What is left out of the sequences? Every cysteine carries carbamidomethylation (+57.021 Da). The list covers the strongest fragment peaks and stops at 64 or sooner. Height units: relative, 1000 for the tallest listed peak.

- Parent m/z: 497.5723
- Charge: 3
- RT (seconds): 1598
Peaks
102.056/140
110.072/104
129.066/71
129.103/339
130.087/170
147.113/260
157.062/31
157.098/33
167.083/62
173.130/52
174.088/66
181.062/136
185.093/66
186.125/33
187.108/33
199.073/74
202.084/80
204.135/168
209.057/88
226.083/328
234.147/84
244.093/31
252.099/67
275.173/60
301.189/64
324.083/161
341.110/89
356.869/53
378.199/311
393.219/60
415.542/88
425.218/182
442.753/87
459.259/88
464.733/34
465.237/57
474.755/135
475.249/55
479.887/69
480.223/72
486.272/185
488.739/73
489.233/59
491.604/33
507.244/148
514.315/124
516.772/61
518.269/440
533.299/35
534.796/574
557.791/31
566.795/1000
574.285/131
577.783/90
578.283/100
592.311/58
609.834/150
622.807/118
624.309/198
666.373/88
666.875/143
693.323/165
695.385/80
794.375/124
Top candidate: ENDPSVM(+15.99)RSPSAGK, 99%
Calculated mass: 1489.6831 Da | Mass error: +8.0 ppm | Bond coverage: 9 of 13 | Neutral mass: 1489.695 Da
Assigned peaks:
y(1): 147.113
y(2): 204.135
y(3): 275.173
y(5): 459.259
y(8)^2: 425.218
y(9)^2: 474.755
y(10)^2: 518.269
y(11)^2: 566.795
y(11)^3: 378.199
y(12)^2: 624.309
b(2): 244.093
y(1)-H2O: 129.103
y(1)-NH3: 130.087
y(2)-H2O: 186.125
y(2)-NH3: 187.108
y(8)-CH4SO^2: 393.219
y(9)-CH4SO^2: 442.753
y(10)-CH4SO^2: 486.272
y(11)-CH4SO^2: 534.796
y(11)-H2O^2: 557.791
y(12)-CH4SO^2: 592.311
b(2)-H2O: 226.083
b(3)-H2O: 341.110
a(1): 102.056

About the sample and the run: The sample originates from Homo sapiens. Recorded for this sample: method: Q Exactive, LC-MS/MS. Digestion: trypsin. Ion dissociation was performed by HCD.